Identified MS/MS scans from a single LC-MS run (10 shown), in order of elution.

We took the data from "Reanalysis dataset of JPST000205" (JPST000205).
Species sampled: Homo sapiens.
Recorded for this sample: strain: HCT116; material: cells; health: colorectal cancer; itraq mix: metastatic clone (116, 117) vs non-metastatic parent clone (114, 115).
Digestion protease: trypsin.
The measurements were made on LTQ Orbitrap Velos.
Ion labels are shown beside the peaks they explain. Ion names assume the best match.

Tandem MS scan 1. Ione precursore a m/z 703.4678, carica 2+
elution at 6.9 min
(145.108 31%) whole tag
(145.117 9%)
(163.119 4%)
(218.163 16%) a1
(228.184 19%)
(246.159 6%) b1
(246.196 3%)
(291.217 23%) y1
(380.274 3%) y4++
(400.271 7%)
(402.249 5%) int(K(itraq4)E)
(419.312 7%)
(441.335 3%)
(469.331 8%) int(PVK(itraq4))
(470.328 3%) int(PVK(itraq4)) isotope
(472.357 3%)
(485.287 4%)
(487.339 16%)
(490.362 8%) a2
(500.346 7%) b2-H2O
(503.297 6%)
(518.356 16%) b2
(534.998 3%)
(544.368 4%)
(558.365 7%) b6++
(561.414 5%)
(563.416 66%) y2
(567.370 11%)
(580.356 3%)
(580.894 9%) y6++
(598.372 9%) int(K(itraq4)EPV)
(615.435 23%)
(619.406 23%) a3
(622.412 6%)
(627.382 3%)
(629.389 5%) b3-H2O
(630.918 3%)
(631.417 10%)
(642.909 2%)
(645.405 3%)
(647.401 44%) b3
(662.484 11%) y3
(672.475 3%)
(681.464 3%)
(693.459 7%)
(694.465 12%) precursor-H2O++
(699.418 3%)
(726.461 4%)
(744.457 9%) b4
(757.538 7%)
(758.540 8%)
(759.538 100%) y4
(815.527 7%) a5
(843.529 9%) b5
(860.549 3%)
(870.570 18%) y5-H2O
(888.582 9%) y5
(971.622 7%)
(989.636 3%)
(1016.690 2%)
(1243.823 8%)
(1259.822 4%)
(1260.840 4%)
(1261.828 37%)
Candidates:
  (itraq4)-TK(itraq4)EPVK(itraq4)K(itraq4) [very high, 99%]
Elemental formula: C53[13C]12H116N14[15N]4O15; Error: +4.2 ppm; Bonds covered: 6 of 6

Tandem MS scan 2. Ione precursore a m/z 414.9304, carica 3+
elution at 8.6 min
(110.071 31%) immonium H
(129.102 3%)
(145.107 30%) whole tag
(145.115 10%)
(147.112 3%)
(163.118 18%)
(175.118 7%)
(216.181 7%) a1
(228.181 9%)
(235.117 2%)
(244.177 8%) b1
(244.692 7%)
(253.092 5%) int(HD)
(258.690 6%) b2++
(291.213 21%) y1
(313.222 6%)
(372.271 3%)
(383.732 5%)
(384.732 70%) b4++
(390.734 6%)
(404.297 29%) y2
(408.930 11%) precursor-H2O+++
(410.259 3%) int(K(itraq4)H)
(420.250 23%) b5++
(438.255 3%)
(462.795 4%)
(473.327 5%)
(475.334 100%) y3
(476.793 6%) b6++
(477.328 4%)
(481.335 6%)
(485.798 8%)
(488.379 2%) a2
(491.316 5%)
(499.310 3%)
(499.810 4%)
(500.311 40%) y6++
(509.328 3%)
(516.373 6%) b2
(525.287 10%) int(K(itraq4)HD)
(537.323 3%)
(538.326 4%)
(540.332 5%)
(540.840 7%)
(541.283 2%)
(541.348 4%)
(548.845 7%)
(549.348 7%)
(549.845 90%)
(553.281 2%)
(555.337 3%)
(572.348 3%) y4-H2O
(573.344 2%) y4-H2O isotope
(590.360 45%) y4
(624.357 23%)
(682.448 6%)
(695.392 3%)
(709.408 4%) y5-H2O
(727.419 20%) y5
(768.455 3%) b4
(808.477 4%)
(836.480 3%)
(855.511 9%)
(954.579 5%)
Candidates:
  (itraq4)-VK(itraq4)HDALK(itraq4) [high, 90%]
Elemental formula: C48[13C]9H99N14[15N]3O13; Error: -10.2 ppm; Bonds covered: 6 of 6

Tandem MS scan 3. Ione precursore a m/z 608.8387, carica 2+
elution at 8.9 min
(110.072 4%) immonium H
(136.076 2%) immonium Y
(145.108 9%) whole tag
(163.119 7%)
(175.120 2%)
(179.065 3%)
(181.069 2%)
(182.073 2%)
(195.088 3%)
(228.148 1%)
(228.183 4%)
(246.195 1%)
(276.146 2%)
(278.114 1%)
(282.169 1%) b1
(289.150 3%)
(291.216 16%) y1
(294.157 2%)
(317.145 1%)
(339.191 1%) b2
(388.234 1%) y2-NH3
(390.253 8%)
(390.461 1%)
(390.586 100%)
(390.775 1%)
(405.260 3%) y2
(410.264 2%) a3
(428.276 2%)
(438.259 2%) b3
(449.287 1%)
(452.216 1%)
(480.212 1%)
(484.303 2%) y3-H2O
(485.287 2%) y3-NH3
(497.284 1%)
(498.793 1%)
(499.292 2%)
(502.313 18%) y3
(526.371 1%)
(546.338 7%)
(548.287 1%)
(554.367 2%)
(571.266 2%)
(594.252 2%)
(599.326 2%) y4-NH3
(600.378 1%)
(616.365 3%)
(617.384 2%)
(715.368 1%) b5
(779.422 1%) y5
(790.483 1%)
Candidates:
  (itraq4)-HGVYNPNK(itraq4) [very high, 99%]
Elemental formula: C49[13C]6H85N15[15N]2O14; Error: +2.0 ppm; Bonds covered: 6 of 7

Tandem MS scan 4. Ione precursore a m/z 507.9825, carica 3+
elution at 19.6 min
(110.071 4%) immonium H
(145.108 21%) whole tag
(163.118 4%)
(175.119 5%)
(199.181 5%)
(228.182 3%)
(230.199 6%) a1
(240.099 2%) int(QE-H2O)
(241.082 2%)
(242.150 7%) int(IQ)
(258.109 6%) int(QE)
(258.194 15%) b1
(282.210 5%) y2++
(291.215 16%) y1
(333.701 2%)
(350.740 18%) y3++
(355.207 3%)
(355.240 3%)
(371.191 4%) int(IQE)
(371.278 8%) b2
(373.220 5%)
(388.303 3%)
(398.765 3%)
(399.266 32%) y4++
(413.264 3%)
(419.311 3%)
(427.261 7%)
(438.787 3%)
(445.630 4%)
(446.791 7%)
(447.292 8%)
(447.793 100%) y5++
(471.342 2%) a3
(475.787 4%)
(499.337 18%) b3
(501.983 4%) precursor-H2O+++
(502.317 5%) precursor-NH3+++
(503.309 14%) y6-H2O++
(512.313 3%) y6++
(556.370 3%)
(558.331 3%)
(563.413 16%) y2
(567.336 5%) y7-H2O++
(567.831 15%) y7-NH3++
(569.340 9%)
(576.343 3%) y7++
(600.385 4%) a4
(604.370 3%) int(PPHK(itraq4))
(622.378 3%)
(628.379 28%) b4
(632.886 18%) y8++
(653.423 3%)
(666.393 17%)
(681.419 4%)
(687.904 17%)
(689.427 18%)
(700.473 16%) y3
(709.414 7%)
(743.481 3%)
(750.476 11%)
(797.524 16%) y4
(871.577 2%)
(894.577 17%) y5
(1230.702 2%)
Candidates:
  (itraq4)-IIQEPPHK(itraq4)K(itraq4) [high, 90%]
Elemental formula: C62[13C]9H120N17[15N]3O16; Error: -9.7 ppm; Bonds covered: 8 of 8

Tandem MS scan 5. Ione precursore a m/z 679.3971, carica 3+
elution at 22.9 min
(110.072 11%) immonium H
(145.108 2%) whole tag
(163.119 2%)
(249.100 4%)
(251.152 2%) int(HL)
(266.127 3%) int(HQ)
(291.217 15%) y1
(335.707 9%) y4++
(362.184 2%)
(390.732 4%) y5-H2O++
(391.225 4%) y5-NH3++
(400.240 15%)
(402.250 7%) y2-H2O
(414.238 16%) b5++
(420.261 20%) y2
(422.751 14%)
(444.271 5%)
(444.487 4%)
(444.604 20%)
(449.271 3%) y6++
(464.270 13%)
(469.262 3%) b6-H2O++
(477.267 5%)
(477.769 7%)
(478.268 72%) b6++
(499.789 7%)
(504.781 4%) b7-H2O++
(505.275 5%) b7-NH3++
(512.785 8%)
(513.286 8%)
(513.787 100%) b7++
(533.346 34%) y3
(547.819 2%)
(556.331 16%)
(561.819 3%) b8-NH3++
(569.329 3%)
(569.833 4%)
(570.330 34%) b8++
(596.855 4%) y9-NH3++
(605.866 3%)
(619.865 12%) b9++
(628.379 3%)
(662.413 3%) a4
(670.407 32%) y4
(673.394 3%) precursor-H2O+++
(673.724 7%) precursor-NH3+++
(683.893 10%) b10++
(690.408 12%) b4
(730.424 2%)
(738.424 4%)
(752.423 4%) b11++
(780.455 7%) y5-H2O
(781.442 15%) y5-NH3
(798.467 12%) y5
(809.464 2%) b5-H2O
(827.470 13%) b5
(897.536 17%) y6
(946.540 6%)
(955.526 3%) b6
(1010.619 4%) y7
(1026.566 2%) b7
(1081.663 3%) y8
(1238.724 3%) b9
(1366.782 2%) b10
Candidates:
  (itraq4)-K(itraq4)GSEHQAIVQHLEK(itraq4) [high, 90%]
Elemental formula: C81[13C]9H150N25[15N]3O25; Error: +7.6 ppm; Bonds covered: 10 of 13

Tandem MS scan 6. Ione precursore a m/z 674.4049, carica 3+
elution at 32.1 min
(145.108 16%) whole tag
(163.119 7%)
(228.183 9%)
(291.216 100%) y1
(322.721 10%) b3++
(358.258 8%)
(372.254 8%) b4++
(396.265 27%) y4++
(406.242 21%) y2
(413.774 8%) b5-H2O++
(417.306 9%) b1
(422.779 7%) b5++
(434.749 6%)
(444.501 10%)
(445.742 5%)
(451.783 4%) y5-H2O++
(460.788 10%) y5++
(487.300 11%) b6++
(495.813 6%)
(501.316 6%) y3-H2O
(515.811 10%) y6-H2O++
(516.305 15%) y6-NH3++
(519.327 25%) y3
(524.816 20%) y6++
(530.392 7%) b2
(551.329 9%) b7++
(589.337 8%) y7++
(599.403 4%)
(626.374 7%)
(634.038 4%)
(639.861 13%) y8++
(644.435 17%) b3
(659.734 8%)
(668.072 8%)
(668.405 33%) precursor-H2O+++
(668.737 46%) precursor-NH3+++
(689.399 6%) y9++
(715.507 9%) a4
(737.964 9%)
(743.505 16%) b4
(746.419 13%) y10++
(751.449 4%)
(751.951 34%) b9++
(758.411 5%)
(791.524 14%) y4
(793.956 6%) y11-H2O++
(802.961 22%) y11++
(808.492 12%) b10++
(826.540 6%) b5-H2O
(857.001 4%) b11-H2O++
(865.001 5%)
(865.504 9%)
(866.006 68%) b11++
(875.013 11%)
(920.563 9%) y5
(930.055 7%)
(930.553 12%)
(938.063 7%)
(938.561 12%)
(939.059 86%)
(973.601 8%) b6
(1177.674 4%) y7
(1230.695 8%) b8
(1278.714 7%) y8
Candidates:
  (itraq4)-K(itraq4)LNVTEQEK(itraq4)IDK(itraq4) [very high, 99%]
Elemental formula: C78[13C]12H157N21[15N]4O26; Error: -4.3 ppm; Bonds covered: 11 of 11

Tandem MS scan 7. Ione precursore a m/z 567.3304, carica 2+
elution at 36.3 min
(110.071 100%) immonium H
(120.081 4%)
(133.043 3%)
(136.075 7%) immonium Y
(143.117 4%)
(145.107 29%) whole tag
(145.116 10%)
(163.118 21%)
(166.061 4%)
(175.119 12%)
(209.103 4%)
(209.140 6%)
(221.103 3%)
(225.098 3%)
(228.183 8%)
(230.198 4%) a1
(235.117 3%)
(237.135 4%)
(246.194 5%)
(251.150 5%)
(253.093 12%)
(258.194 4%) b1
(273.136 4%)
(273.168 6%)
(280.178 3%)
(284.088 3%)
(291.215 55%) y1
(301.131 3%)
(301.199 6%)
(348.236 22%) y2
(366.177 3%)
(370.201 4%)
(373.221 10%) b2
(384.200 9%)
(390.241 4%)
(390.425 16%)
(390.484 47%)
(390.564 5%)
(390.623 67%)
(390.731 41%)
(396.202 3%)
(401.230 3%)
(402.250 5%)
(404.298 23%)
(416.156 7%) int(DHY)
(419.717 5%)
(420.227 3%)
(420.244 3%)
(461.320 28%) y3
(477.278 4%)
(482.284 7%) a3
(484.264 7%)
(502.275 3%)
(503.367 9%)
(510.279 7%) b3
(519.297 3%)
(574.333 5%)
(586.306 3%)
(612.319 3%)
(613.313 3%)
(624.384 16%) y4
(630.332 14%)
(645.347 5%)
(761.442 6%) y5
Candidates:
  (itraq4)-IDHYLGK(itraq4) [very high, 99%]
Elemental formula: C47[13C]6H84N12[15N]2O13; Error: -1.9 ppm; Bonds covered: 6 of 6

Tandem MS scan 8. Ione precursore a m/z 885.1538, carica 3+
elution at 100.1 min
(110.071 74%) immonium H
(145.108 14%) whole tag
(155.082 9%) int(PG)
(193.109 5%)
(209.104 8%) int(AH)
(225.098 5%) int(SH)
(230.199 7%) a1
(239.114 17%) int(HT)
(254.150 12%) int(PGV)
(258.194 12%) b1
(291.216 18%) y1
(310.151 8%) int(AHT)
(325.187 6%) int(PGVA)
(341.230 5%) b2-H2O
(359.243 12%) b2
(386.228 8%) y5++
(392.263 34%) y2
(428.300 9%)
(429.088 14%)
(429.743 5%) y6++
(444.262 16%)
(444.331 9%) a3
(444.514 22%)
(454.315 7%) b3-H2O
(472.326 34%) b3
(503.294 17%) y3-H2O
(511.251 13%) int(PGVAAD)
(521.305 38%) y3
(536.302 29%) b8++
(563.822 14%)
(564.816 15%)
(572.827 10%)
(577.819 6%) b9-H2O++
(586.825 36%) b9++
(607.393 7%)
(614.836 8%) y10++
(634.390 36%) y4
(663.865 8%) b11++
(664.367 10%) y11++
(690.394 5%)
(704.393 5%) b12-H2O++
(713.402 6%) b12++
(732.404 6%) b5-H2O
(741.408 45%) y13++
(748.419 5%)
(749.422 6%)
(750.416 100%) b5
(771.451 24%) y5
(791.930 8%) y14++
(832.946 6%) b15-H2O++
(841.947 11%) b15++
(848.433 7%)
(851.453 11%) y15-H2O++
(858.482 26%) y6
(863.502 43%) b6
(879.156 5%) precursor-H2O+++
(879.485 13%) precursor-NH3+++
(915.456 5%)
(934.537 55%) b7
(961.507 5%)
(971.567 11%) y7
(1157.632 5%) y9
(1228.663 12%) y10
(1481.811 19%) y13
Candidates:
  (itraq4)-LTLYDIAHTPGVAADLSHIETK(itraq4) [very high, 99%]
Elemental formula: C114[13C]6H193N29[15N]2O36; Error: +1.1 ppm; Bonds covered: 18 of 21

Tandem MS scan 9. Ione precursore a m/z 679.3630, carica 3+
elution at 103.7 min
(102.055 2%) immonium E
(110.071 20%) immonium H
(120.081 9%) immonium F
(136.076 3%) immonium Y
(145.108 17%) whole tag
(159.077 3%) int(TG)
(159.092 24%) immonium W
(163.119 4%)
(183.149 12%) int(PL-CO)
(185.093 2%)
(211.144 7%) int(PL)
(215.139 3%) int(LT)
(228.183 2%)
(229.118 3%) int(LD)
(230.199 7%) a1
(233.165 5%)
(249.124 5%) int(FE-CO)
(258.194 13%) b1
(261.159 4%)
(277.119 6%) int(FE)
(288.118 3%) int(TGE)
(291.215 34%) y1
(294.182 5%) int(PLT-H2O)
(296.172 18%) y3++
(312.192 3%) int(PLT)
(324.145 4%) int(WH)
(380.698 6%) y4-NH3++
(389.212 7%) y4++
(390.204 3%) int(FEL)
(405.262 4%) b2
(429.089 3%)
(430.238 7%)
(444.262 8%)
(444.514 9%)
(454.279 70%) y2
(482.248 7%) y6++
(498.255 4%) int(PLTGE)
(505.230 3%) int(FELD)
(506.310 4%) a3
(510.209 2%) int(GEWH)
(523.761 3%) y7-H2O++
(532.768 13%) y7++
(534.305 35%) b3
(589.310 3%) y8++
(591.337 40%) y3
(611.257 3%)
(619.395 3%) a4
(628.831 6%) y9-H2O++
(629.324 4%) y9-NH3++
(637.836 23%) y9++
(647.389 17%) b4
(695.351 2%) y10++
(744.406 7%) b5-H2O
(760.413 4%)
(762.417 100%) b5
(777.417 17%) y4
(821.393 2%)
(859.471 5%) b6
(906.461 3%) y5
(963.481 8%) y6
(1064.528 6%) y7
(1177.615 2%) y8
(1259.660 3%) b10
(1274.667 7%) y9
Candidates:
  (itraq4)-LFELDPLTGEWHYK(itraq4) [very high, 99%]
Elemental formula: C92[13C]6H142N20[15N]2O25; Error: +0.6 ppm; Bonds covered: 13 of 13

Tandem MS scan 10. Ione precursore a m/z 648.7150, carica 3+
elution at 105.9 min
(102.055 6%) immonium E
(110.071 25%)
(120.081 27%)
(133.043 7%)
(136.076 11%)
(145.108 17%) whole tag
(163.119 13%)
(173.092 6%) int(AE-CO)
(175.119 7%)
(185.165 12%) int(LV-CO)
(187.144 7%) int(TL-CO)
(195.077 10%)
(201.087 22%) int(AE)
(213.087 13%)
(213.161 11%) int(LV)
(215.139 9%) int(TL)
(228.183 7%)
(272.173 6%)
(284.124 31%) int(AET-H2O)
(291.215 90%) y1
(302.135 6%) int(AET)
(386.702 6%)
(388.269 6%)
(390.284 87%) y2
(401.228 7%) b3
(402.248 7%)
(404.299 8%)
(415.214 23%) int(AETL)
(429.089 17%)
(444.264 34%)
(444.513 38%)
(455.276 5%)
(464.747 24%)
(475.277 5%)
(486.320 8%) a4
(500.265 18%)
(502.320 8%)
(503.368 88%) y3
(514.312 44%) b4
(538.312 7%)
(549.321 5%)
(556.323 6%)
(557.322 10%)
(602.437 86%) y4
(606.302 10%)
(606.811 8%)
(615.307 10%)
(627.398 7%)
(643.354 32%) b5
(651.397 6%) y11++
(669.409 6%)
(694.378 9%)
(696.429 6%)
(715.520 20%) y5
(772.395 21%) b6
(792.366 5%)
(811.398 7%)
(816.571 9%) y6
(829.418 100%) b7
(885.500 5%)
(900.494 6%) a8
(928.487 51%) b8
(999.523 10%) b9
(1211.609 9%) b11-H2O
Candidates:
  (itraq4)-AQGLEEGVAETLVLVK(itraq4) [very high, 99%]
Elemental formula: C81[13C]6H150N20[15N]2O27; Error: +2.5 ppm; Bonds covered: 13 of 15